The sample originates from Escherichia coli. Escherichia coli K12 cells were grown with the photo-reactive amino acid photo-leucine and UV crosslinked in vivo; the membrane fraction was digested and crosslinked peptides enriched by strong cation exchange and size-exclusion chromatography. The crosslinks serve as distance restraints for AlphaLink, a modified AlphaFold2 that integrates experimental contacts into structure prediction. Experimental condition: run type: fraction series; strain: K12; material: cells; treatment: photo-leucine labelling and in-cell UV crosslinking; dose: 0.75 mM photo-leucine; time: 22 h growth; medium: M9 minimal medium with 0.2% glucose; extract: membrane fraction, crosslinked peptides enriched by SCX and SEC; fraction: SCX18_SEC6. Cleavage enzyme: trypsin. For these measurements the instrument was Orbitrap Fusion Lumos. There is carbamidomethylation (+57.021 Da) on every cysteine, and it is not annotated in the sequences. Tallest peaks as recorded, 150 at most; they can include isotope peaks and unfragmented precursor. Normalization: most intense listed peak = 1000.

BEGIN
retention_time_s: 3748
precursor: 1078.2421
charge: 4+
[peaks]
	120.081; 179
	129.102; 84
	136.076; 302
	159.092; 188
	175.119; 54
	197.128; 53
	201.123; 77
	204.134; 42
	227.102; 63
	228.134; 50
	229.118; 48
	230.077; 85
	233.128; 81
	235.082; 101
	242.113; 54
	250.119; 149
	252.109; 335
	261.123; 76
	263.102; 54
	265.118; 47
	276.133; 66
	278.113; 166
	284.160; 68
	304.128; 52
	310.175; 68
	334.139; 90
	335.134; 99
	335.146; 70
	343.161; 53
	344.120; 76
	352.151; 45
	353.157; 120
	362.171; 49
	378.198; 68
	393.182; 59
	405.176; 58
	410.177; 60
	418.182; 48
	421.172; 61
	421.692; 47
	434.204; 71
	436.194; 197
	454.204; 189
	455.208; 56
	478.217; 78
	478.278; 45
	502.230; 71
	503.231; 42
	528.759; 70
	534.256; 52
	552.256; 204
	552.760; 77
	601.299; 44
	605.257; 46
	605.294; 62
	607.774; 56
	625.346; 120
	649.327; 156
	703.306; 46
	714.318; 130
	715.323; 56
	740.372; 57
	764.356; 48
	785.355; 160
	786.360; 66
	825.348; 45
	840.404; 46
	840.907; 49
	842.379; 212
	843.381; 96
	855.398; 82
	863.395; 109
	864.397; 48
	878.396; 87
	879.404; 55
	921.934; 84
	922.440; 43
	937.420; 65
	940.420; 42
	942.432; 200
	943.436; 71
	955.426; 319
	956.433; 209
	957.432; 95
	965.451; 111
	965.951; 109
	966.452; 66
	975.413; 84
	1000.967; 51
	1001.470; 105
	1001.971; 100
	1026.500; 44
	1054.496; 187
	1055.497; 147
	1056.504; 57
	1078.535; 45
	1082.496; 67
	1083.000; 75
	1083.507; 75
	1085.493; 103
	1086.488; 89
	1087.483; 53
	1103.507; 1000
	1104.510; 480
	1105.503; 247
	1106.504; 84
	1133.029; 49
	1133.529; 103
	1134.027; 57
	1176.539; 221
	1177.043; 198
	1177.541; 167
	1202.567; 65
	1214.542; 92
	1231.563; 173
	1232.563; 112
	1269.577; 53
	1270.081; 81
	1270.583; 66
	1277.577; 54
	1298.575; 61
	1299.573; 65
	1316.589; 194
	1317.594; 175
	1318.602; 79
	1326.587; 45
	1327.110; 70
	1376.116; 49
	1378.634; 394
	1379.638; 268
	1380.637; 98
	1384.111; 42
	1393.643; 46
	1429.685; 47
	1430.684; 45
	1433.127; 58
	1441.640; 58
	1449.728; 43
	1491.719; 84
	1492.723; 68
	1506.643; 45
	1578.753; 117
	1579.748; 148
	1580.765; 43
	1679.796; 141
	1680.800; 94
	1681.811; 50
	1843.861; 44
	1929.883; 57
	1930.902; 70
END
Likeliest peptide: NHTTPYAGLVFDINDNWSTYASYTSIFQPQNDRDSSGK
ID confidence: very likely
Mods: none | Theoretical neutral mass: 4308.9625 Da | Explained intensity: 66% | Bond coverage: 28 of 37 | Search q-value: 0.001 | Protein: Hydroxamate siderophore receptor FhuE (fhuE, P16869) | Residues: 490-527 | Organism: Escherichia coli | Precursor neutral mass: 4308.939 Da
Peak labels: 120.081 is Imm-F, 129.102 is y1-H2O, 136.076 is Imm-Y, 159.092 is Imm-W, 201.123 is internal SI, 204.134 is y2, 228.134 is internal IN, 229.118 is internal DI, 230.077 is internal ND, 233.128 is internal PY-CO, 235.082 is b2-NH3, 252.109 is b2, 261.123 is internal PY, 263.102 is internal FD, 265.118 is internal TY, 276.133 is b5 2+, 334.139 is internal STY-H2O, 343.161 is internal DIN, 344.120 is internal NDN, 352.151 is internal STY, 353.157 is b3, 362.171 is internal TPY, 378.198 is y4, 393.182 is b7 2+, 421.692 is b8 2+, 436.194 is b4-H2O, 454.204 is b4, 455.208 is b4 M+1, 552.256 is y10 2+, 552.760 is y10 2+ M+1, 601.299 is b11 2+, 607.774 is y11-NH3 2+, 649.327 is y6, 714.318 is b6, 715.323 is b6 M+1, 764.356 is y7, 785.355 is b7, 786.360 is b7 M+1, 825.348 is b8-NH3, 840.404 is y15 2+, 840.907 is y15 2+ M+1, 842.379 is b8, 843.381 is b8 M+1, 878.396 is y8, 879.404 is y8 M+1, 921.934 is y16 2+, 922.440 is y16 2+ M+1, 965.451 is y17 2+, 965.951 is y17 2+ M+1, 966.452 is y17 2+ M+2, 1000.967 is y18 2+, 1001.470 is y18 2+ M+1, 1001.971 is y18 2+ M+2, 1082.496 is y19 2+, 1083.000 is y19 2+ M+1, 1083.507 is y19 2+ M+2, 1085.493 is y10-H2O, 1086.488 is y10-H2O M+1, 1087.483 is y10-H2O M+2, 1103.507 is y10, 1104.510 is y10 M+1, 1133.029 is y20 2+, 1133.529 is y20 2+ M+1, 1134.027 is y20 2+ M+2, 1176.539 is y21 2+, 1177.043 is y21 2+ M+1, 1177.541 is y21 2+ M+2, 1214.542 is y11-NH3, 1231.563 is y11, 1232.563 is y11 M+1, 1269.577 is y22 2+, 1270.081 is y22 2+ M+1, 1270.583 is y22 2+ M+2, 1326.587 is y23 2+, 1378.634 is y12, 1379.638 is y12 M+1, 1380.637 is y12 M+2, 1384.111 is y24 2+, 1491.719 is y13, 1492.723 is y13 M+1, 1578.753 is y14, 1579.748 is y14 M+1, 1580.765 is y14 M+2, 1679.796 is y15, 1680.800 is y15 M+1, 1681.811 is y15 M+2, 1929.883 is y17, 1930.902 is y17 M+1